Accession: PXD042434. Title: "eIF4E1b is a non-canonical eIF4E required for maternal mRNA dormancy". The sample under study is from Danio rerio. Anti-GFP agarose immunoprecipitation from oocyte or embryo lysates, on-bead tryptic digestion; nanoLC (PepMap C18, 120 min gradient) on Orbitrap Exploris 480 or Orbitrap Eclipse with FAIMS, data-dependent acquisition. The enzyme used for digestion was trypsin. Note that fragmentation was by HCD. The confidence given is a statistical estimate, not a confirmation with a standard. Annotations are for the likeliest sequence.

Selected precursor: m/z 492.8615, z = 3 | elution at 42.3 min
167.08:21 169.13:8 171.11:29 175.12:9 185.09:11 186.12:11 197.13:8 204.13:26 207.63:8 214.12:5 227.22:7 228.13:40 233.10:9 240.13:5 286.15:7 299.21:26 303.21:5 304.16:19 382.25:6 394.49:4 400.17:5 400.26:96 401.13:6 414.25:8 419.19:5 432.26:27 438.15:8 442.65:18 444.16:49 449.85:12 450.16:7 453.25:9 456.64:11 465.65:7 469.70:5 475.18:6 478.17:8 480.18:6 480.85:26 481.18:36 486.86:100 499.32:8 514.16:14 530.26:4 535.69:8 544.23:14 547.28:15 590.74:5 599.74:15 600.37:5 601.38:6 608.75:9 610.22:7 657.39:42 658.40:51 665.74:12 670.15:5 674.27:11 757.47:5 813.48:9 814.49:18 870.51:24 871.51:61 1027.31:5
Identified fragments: 207.63: y3-H2O^2, 233.10: a2, 303.21: y2, 414.25: y3-H2O, 432.26: y3, 449.85: y10^3, 469.70: y7-H2O^2, 486.86: prec-H2O^3, 530.26: y4-NH3, 544.23: y8^2, 547.28: y4, 599.74: y9-H2O^2, 608.75: y9^2, 665.74: b10^2, 670.15: b5-H2O, 674.27: y10^2, 1027.31: b8-H2O
Sequence: EMEMELEDERK and a calcium ion in place of two protons (+37.947 Da), position not fixed by the fragments (confidence 0.90)